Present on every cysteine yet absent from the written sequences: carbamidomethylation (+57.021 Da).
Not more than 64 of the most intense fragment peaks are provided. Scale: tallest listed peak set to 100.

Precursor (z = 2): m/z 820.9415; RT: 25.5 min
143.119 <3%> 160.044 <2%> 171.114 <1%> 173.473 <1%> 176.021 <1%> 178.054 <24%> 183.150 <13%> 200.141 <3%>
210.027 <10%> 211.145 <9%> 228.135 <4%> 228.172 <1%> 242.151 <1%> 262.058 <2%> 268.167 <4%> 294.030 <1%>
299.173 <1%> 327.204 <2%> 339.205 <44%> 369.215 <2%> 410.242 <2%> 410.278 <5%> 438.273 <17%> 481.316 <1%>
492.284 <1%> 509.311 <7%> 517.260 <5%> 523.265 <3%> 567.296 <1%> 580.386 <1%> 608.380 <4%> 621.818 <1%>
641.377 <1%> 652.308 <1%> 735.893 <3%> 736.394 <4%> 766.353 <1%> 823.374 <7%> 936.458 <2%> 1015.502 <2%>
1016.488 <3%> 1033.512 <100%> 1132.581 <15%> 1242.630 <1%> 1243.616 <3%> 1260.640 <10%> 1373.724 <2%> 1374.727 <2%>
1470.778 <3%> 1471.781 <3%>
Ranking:
* AVPIQVPIGNESNFR (confidence 99%)
Modified residues: none
Monoisotopic mass: 1639.8682 Da
Precursor error: +0.1 ppm
Explained intensity: 83%
Backbone bonds with an ion: 10 of 14
Organism: Kuenenia stuttgartiensis
Observed mass: 1639.868 Da
Cleavage: one end was not made by the enzyme
Stretches of unproven order: A1-V2, S12-R15
Peak labels: 1033.512 = y9, 339.205 = int. PIQ, 438.273 = int. VPIQ, 1132.581 = y10, 183.150 = int. PI-CO, 1260.640 = y11, 211.145 = int. PI, 509.311 = b5, 823.374 = y7, 517.260 = y9++, 608.380 = b6, 736.394 = y13++ isotope, 228.135 = int. QV, 268.167 = b3, 1471.781 = y13 isotope, 735.893 = y13++, 200.141 = int. QV-CO, 1243.616 = y11-NH3, 1016.488 = y9-NH3, 143.119 = a2, 1470.778 = y13, 523.265 = y4, 936.458 = y8, 1015.502 = y9-H2O, 1374.727 = y12 isotope, 1373.724 = y12, 171.114 = b2, 242.151 = int. IQ, 766.353 = y6, 580.386 = a6, 492.284 = b5-NH3, 621.818 = y11-H2O++, 481.316 = a5, 1242.630 = y11-H2O, 652.308 = y5

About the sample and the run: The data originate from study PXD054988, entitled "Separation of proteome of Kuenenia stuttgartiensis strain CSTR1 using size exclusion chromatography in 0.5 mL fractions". The sample was prepared from Candidatus Kuenenia stuttgartensis. Cell extract of the anammox bacterium Kuenenia stuttgartiensis strain CSTR1 was separated by size exclusion chromatography into 0.5 mL fractions. Each fraction and the crude extract were analysed by shotgun proteomics to map protein elution profiles. Experimental condition: run type: fraction series; strain: CSTR1; material: cell extract; extract: size exclusion fraction F17 (0.5 mL); fraction: F17. Proteolytic enzyme: trypsin. Instrument: Orbitrap Fusion, HCD.